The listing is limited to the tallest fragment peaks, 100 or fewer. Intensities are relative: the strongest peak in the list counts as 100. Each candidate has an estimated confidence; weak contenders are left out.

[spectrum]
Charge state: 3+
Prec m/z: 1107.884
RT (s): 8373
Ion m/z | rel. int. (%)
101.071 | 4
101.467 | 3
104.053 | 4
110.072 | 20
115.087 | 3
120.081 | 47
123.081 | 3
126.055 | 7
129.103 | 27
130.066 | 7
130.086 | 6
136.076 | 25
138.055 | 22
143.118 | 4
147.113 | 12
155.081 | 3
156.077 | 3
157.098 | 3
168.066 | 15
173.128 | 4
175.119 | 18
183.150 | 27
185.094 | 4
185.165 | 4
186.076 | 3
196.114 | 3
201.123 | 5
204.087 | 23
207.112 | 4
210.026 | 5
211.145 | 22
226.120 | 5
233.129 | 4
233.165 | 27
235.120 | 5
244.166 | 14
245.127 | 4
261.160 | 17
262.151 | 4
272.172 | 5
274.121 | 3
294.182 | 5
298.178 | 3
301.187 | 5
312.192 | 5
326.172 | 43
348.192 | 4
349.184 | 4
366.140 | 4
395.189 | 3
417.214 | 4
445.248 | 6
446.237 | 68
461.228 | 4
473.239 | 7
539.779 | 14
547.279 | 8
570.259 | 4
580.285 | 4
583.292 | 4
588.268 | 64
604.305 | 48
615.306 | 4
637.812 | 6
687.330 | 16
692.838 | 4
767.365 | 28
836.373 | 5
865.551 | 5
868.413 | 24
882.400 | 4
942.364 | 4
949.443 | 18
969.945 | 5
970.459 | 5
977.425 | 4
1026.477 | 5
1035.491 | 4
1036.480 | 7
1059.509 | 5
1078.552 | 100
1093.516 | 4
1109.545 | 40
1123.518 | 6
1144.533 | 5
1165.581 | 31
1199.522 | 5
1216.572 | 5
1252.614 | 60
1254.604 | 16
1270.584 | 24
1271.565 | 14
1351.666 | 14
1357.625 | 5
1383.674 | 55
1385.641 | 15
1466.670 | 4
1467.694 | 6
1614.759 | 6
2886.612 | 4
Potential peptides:
1. LFSSPPQMHSSAIPLDFDVSSPLTYGTPSSR - almost certain, 99%
Mods: none
Elemental formula: C148H225N37O48S
Bond coverage: 16 of 30
Protein's organism: Homo sapiens
Order not shown by the fragments: L1-F2, S4-A12, P14-D18, P22-L23
Peak identities: 1078.552 y10, 446.237 y4, 588.268 PLDFD internal, 1252.614 y12, 1383.674 b13, 604.305 y6, 120.081 imm(F), 326.172 PLD internal, 1165.581 y11, 767.365 y7, 233.165 a2, 183.150 IP-CO internal, 136.076 imm(Y), 868.413 y8, 1270.584 b12, 211.145 IP internal, 110.072 imm(H), 175.119 y1, 261.160 b2, 687.330 PLDFDV internal, 539.779 y10++, 1351.666 y13, 547.279 y5, 473.239 PLDF internal, 294.182 PLT-H2O internal, 226.120 PQ internal, 312.192 PLT internal, 1035.491 b19++, 348.192 b3, 104.053 imm(M), 185.094 SP internal, 245.127 y2-NH3, 262.151 y2, 583.292 y11++, 417.214 b4-H2O, 101.071 imm(Q), 349.184 y3, 298.178 SPL internal, 157.098 SP-CO internal

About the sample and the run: Sample from Homo sapiens. CD34+ peripheral blood cells expanded and differentiated to CFU-E, growth-factor deprived, lysed in RIPA buffer; whole-cell lysate digested, fractionated, label-free LC-MS/MS on Q Exactive; proteomic ruler copy numbers. The sample: strain: primary erythroid progenitor (CFU-E) cells; material: whole cell lysate; clinical group: healthy donor; treatment: unstimulated, growth factor deprived; method: label-free LC-MS/MS, Q Exactive. Fragmentation = HCD.